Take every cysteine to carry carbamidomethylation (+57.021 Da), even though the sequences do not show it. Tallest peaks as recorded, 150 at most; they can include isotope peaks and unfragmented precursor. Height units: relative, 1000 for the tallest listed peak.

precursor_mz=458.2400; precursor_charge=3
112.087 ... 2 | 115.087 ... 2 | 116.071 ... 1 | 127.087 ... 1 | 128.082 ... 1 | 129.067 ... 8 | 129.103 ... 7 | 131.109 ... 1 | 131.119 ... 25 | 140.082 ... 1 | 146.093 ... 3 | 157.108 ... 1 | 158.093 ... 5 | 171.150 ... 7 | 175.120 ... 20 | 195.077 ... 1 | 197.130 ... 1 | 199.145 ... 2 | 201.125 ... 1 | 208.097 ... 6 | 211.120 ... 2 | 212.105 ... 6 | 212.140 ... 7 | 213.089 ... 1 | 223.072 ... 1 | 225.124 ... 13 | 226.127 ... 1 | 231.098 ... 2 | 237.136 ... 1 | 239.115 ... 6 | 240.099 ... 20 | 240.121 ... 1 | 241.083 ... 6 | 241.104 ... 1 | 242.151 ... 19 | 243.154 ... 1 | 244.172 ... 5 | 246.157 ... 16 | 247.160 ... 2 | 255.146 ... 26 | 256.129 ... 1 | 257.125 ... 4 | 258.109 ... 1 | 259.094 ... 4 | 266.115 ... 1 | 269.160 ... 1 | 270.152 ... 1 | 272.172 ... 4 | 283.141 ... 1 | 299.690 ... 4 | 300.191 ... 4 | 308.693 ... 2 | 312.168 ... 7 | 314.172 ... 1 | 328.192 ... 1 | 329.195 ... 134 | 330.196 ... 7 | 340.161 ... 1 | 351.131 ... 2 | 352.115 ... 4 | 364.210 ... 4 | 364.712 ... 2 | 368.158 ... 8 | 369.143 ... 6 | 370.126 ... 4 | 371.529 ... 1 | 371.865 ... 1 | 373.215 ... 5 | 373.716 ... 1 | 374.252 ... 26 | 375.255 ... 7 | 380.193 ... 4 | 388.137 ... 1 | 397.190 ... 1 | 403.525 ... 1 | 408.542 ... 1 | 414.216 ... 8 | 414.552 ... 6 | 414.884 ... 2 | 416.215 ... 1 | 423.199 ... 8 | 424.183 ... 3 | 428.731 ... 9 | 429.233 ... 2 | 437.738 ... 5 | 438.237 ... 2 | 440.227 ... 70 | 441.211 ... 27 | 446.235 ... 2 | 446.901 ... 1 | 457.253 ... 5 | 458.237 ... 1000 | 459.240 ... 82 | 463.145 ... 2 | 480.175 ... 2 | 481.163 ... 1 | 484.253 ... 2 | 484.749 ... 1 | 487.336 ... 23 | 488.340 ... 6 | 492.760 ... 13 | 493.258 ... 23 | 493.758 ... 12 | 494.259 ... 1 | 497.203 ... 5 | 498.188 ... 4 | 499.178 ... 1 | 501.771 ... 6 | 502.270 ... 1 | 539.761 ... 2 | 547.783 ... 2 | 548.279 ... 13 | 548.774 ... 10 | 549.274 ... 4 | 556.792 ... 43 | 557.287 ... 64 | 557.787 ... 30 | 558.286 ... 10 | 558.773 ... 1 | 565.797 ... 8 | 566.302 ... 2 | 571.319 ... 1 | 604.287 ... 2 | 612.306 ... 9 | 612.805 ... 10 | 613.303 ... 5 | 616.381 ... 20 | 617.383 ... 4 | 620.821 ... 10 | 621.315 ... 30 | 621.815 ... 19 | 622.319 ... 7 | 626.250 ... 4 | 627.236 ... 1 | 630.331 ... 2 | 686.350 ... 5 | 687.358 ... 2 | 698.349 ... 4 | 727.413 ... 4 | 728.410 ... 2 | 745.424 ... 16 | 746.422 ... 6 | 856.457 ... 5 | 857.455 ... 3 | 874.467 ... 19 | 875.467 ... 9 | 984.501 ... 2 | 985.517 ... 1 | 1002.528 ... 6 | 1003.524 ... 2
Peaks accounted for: 112.087 [imm. R-NH3], 157.108 [y1-H2O], 158.093 [y1-NH3], 175.120 [y1], 225.124 [b2-NH3], 226.127 [b2-NH3 isotope], 231.098 [internal-EE-CO], 240.099 [internal-QE-H2O], 241.083 [internal-EE-H2O], 241.104 [internal-QE-H2O isotope], 242.151 [b2], 243.154 [b2 isotope], 244.172 [y4 2+], 246.157 [y2], 247.160 [y2 isotope], 257.125 [internal-QQ], 258.109 [internal-QE], 259.094 [internal-EE], 299.690 [y5-H2O 2+], 300.191 [y5-H2O 2+ isotope], 308.693 [y5 2+], 364.210 [y6-H2O 2+], 364.712 [y6-H2O 2+ isotope], 370.126 [internal-EEE-H2O], 373.215 [y6 2+], 373.716 [y6 2+ isotope], 374.252 [y3], 375.255 [y3 isotope], 388.137 [internal-EEE], 428.731 [y7-H2O 2+], 429.233 [y7-H2O 2+ isotope], 437.738 [y7 2+], 438.237 [y7 2+ isotope], 487.336 [y4], 488.340 [y4 isotope], 492.760 [y8-H2O 2+], 493.258 [y8-NH3 2+], 493.758 [y8-NH3 2+ isotope], 494.259 [y8-NH3 2+ 2nd isotope], 501.771 [y8 2+], 502.270 [y8 2+ isotope], 556.792 [y9-H2O 2+], 557.287 [y9-NH3 2+], 557.787 [y9-NH3 2+ isotope], 558.286 [y9-NH3 2+ 2nd isotope], 565.797 [y9 2+], 566.302 [y9 2+ isotope], 616.381 [y5], 617.383 [y5 isotope], 620.821 [y10-H2O 2+], 621.315 [y10-NH3 2+], 621.815 [y10-NH3 2+ isotope], 622.319 [y10-NH3 2+ 2nd isotope], 727.413 [y6-H2O], 728.410 [y6-H2O isotope], 745.424 [y6], 746.422 [y6 isotope], 856.457 [y7-H2O], 857.455 [y7-H2O isotope], 874.467 [y7], 875.467 [y7 isotope], 1002.528 [y8], 1003.524 [y8 isotope]
ID: LQQQEEEIKAR picked at isotope +1
Conf.: 60%
Alternatives: LQQ[Deamidated]QEEEIKAR (prob. 25%)
Source protein: KN motif and ankyrin repeat domain-containing protein 4 (KANK4, Q5T7N3); Position in protein: 370-380; Organism: Homo sapiens; Observed mass: 1371.698 Da (M+1 peak)

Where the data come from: The sample was sourced from Homo sapiens. For these spectra the fragmentation method was HCD.